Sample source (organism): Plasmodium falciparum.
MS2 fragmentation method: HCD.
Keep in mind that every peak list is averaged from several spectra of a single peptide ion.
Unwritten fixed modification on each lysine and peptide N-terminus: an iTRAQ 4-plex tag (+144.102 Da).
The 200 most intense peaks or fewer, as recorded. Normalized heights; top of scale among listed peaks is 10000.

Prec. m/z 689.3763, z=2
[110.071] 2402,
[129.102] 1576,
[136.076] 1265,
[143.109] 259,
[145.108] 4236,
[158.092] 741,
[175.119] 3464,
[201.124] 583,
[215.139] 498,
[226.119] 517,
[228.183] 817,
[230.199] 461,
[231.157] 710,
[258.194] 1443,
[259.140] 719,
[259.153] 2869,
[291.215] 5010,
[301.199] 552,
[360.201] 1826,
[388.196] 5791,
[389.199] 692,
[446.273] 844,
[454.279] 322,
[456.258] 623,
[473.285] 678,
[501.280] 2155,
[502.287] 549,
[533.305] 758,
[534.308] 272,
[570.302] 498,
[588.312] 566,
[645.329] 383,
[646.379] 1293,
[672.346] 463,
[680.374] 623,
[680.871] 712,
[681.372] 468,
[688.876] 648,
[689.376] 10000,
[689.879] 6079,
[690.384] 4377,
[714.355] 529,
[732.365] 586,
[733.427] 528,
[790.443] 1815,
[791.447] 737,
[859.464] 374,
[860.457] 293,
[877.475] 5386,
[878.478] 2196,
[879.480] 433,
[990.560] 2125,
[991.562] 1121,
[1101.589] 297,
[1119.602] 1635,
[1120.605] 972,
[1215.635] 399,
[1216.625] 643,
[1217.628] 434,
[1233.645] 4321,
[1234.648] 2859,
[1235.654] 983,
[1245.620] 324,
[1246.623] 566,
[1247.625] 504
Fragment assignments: 175.119: y1 +R, 446.273: y4 +GLT, 533.305: y5 +S, 733.427: y7 +SL, 790.443: y8 +G, 877.475: y9 +S, 990.560: y10 +I, 1119.602: y11 +E, 259.153: b1 +N, 388.196: b2 +E, 501.280: b3 +I, 588.312: b4 +S, 645.329: b5 +G, 732.365: b6 +S, 158.092: y1-17, 259.140: y2-17, 859.464: y9-18, 1101.589: y11-18, 570.302: b4-18, 714.355: b6-18, 231.157: a1, 360.201: a2, 473.285: a3, 680.374: precursor-18(2+), 680.871: precursor-17(2+), 689.376: precursor(2+), 201.124: int. IS, 215.139: int. LT, 145.108: intact tag, 389.199: b2 isotope, 502.287: b3 isotope, 534.308: y5 isotope, 681.372: precursor-17(2+) isotope, 689.879: precursor(2+) isotope, 690.384: precursor(2+) 2nd isotope, 791.447: y8 isotope, 860.457: y9-18 isotope, 878.478: y9 isotope, 879.480: y9 2nd isotope, 991.562: y10 isotope, 1120.605: y11 isotope
Candidates, best first:
- NEISGSLSGLTR: almost certain
PTMs: only the fixed ones | Elemental formula: C54[13C]3H100N17[15N]O21 | Matched intensity: 71% | Cleavages seen: 9 of 11